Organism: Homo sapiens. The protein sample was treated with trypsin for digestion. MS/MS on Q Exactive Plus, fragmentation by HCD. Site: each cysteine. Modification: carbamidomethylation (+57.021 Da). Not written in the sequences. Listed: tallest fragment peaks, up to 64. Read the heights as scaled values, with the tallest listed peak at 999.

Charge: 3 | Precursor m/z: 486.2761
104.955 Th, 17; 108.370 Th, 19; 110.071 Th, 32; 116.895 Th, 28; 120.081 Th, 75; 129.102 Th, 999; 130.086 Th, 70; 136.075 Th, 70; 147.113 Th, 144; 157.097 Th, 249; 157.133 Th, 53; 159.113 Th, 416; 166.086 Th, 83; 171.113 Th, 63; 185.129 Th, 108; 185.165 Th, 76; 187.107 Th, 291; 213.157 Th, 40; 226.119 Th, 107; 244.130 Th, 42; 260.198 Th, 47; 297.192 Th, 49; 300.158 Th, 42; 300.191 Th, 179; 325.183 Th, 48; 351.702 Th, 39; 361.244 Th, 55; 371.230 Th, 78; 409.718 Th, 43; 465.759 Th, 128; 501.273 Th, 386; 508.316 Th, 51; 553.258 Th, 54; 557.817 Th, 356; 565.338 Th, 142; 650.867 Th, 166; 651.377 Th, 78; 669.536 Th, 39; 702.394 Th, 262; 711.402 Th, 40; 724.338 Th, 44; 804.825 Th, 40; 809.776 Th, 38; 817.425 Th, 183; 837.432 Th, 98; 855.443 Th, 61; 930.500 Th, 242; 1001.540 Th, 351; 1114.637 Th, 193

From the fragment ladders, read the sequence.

In neutral form, the 3+ precursor at m/z 486.2761 has a mass of 1455.806 Da.

y ions in order from the C-terminus, measured from water plus a proton (19.018):
y1 147.113: +128.095 = K
y2 260.198: +113.085 = L/I
y3 361.244: +101.046 = T
y4 508.316: +147.072 = F
y5 565.338: +57.022 = G
y6 702.394: +137.056 = H
y7 817.425: +115.031 = D
y8 930.500: +113.075 = L/I
y9 1001.540: +71.040 = A
y10 1114.637: +113.097 = L/I
From the end of the y ladder to the whole peptide (MH+): 342.18 = perhaps R + W (order unknown)

b series read N-terminus first; origin at a proton (1.007):
b? 157.097: +156.090 = perhaps R, or G + V (order unknown)
b? 244.130: +87.033 = S

Given the precursor mass, the b ion at 244.130 and the y ion at 1114.637 break bonds that are 99.05 apart: V

Sequence with mass gaps: {156.090}SVLALDHGFTLK. L is written for L/I.

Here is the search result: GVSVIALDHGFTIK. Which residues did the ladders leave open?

GV weighs 156.090, for the gap of 156.090.
The whole peptide comes to 1455.809 Da, against 1455.806 measured.

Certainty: high
Ion assignments:
imm(H)	110.071
imm(F)	120.081
a2	129.102
y1-17	130.086
y1	147.113
b2	157.097
int IA-28	157.133
int VS-28	159.113
int IA	185.129
int VS	187.107
b3-18	226.119
b3	244.130
y2	260.198
int ALD	300.158
int SVI	300.191
b4-18	325.183
y6^2	351.702
y3	361.244
int SVIA	371.230
y8^2	465.759
y9^2	501.273
y4	508.316
y10^2	557.817
y5	565.338
y12^2	650.867
y6	702.394
y7	817.425
y8	930.500
y9	1001.540
y10	1114.637